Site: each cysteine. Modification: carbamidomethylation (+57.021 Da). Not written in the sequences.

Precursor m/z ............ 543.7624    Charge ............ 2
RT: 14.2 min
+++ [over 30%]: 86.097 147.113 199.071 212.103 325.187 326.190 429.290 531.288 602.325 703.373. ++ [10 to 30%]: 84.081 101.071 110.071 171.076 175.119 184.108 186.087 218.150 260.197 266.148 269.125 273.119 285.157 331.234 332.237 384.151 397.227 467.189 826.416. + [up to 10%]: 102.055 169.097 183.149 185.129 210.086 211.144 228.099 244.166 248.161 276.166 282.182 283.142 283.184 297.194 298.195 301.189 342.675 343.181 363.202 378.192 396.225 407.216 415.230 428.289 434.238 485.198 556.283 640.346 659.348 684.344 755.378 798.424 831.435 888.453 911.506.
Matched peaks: [(175.119, "y1 +R"), (276.166, "y2 +T"), (363.202, "y3 +S"), (434.238, "y4 +A"), (531.288, "y5 +P"), (266.148, "y5++"), (602.325, "y6 +A"), (703.373, "y7 +T"), (831.435, "y8 +Q"), (888.453, "y9 +G"), (199.071, "b2 +(+26)-DG"), (384.151, "b4 +GQ"), (485.198, "b5 +T"), (407.216, "y8-H2O++"), (467.189, "b5-H2O"), (171.076, "a2"), (228.099, "a3"), (101.071, "imm. Q")]
Assignment: (+26)-DGGQTAPASTR
Estimated confidence: probable
Calculated monoisotopic mass: 1085.5102 Da
Error: +0.1 ppm
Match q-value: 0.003
Source protein: Gelsolin (GSN, A0A8I3P0N3)
Position in protein: 643-653
Species: Canis lupus
Measured neutral mass: 1085.510 Da
Stretches of unproven order: D1-G2

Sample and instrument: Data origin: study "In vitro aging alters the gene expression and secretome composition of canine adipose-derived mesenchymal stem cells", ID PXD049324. Origin (species): Canis lupus familiaris. Experimental condition: strain: adipose-derived mesenchymal stem cells; material: secretome (conditioned culture medium); health: healthy donor; medium: serum-free DMEM low glucose, 48 h; extract: TCA/deoxycholate protein precipitation, trypsin digest. Digest: trypsin. Instrument used: Q Exactive Plus.